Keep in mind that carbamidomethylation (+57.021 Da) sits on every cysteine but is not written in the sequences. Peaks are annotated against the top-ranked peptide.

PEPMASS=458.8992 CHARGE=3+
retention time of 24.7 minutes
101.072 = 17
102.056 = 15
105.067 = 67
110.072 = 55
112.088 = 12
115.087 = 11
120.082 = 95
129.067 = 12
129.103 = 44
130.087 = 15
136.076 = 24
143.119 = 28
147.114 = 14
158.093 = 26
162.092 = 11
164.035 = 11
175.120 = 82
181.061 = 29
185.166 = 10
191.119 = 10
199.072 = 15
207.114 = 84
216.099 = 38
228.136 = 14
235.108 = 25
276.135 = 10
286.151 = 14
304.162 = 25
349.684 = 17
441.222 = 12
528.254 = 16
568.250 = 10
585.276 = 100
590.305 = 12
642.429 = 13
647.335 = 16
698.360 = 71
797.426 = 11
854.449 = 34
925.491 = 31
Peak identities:
y(1)+: 175.120
y(2)+: 304.162
y(3)+: 441.222
y(4)+: 528.254
y(5)+: 585.276
y(6)+: 698.360
y(6)++: 349.684
y(7)+: 797.426
y(8)+: 854.449
y(9)+: 925.491
b(2)+: 216.099
y(1)-NH3+: 158.093
y(2)-H2O+: 286.151
y(5)-NH3+: 568.250
b(2)-NH3+: 199.072
internal AG: 129.067
internal SF-CO: 207.114
internal AGV: 228.136
internal SF: 235.108
internal FAG: 276.135
imm(Q): 101.072
imm(E): 102.056
imm(H): 110.072
imm(R-NH3): 112.088
imm(F): 120.082
Rank 1: SQSFAGVLGSHER 0.99
Chemical formula: C58H91N19O20
Precursor mass error: +5.1 ppm
Matched intensity: 73%
Backbone bonds with an ion: 10 of 12
Organism: Homo sapiens
Neutral mass: 1373.676 Da

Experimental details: The specimen is from Homo sapiens. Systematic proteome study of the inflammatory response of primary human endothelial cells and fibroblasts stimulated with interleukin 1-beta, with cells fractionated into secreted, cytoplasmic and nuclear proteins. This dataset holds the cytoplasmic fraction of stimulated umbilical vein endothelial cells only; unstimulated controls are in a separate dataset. Conditions of this sample: strain: HUVEC (primary human umbilical vein endothelial cells); material: endothelial cells; treatment: interleukin 1-beta; extract: cytoplasmic fraction; method: Q Exactive, data-dependent acquisition, label-free. Protease for the digest: trypsin. Fragmentation by HCD.